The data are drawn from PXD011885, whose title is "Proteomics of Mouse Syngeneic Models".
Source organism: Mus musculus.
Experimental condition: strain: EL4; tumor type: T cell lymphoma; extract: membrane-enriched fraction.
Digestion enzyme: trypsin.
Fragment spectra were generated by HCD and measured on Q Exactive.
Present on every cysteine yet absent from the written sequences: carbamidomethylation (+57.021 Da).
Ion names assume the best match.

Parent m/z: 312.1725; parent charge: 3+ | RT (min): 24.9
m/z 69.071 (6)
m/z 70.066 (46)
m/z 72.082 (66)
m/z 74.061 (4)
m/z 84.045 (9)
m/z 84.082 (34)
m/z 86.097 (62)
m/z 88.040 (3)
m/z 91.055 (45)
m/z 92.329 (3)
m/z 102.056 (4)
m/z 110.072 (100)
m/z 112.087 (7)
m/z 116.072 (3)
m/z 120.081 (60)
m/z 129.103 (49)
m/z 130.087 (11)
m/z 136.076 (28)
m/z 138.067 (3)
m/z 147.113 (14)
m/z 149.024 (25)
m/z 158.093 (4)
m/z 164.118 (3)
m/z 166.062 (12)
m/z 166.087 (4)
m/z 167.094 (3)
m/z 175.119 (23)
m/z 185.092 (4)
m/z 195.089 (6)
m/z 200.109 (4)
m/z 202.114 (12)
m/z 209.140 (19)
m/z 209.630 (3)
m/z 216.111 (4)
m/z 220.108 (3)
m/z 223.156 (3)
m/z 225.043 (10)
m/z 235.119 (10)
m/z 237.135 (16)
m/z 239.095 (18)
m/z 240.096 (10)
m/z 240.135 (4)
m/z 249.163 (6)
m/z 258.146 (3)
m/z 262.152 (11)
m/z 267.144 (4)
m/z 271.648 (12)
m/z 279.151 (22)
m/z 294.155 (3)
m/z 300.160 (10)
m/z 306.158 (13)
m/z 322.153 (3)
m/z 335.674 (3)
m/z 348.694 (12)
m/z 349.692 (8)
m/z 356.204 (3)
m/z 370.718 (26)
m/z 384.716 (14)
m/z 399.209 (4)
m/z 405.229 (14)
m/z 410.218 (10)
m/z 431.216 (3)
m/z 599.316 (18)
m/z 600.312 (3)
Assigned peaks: immonium H at 110.07 | immonium V at 72.08 | y1+ at 175.12 | y7+++ at 279.15 | a2+ at 209.14 | b2+ at 237.14 | y3+ at 405.23 | y2+ at 306.16 | y4++ at 271.65 | y5++ at 300.16 | y6++ at 349.69 | immonium R-NH3 at 112.09 | y1-NH3+ at 158.09 | int(HVG) at 294.16 | int(HVGH) at 431.22
Assignment: VHVGHVMR
Estimated confidence: fairly high
Elemental formula: C40H67N15O9S; Monoisotopic mass: 933.4967 Da; Explained intensity: 33%; Bonds covered: 7 of 7; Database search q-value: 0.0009; Source protein: Solute carrier family 4 (anion exchanger), member 1, adaptor protein (Slc4a1ap, E9PX68); Taxon: Mus musculus; Precursor neutral mass: 933.496 Da; Order taken from the database: none